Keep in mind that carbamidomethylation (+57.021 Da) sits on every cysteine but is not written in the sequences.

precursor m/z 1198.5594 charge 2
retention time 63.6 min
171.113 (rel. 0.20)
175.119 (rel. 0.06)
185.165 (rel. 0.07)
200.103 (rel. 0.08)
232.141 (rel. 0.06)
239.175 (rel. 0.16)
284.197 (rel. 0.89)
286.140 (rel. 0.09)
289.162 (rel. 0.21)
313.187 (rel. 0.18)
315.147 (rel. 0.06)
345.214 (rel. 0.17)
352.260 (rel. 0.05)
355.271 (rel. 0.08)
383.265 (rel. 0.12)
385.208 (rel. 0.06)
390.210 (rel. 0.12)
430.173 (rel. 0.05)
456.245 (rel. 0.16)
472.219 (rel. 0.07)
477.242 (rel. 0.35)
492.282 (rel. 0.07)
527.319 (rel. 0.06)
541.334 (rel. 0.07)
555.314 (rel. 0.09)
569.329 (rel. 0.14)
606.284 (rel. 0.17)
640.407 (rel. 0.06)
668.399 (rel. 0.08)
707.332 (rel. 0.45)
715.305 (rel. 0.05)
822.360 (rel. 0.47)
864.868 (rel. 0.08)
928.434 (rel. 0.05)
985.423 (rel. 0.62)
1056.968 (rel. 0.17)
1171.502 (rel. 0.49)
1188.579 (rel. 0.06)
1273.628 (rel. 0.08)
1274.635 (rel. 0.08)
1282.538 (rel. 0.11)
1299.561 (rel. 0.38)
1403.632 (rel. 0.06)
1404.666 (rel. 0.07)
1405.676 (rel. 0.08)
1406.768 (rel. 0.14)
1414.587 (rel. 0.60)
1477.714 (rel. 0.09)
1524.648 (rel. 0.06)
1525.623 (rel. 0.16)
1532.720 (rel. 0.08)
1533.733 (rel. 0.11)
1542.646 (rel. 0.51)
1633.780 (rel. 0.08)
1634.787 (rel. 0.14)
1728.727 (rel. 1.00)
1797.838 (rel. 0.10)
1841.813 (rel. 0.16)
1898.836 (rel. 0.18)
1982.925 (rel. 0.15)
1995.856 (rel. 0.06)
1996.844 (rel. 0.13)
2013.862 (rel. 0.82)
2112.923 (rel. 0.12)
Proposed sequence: GLLVN(deam)GIWQDQWYDTESTGGR
Conf.: near certain, 99%
Elemental formula: C106H154N28O36
Share of listed intensity explained: 78%
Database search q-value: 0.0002
Neutral mass: 2395.104 Da
Residues whose order the peaks leave open: G1-L2
Assigned peaks: 1728.727: y14 | 284.197: b3 | 2013.862: y17 | 985.423: y9 | 1414.587: y12 | 1542.646: y13 | 1171.502: y10 | 822.360: y8 | 707.332: y7 | 1299.561: y11 | 477.242: y5 | 289.162: y3 | 171.113: b2 | 1898.836: y16 | 606.284: y6 | 1056.968: y18(2+) | 1525.623: y13-17 | 1841.813: y15 | 1996.844: y17-17 | 2112.923: y18 | 390.210: y4 | 383.265: b4 | 1282.538: y11-17 | 555.314: b6 | 286.140: int. N(deam)GI | 668.399: b7 | 864.868: y14(2+) | 355.271: a4 | 472.219: int. N(deam)GIW | 1995.856: y17-18 | 175.119: y1 | 1524.648: y13-18 | 232.141: y2 | 315.147: int. WQ | 640.407: a7 | 385.208: int. LVN(deam)G | 527.319: a6 | 430.173: int. WQD

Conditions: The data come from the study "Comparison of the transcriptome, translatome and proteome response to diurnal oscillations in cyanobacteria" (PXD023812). The sample was prepared from Synechocystis sp. PCC 6803 substr. GT-I. Experimental condition: strain: PCC 6803 substrain GT-I; material: cells; medium: BG-11; setting: turbidostat photobioreactor, artificial day-night light regime, 7% CO2. Proteolysis was carried out with trypsin. Instrument and fragmentation method: Q Exactive HF, HCD.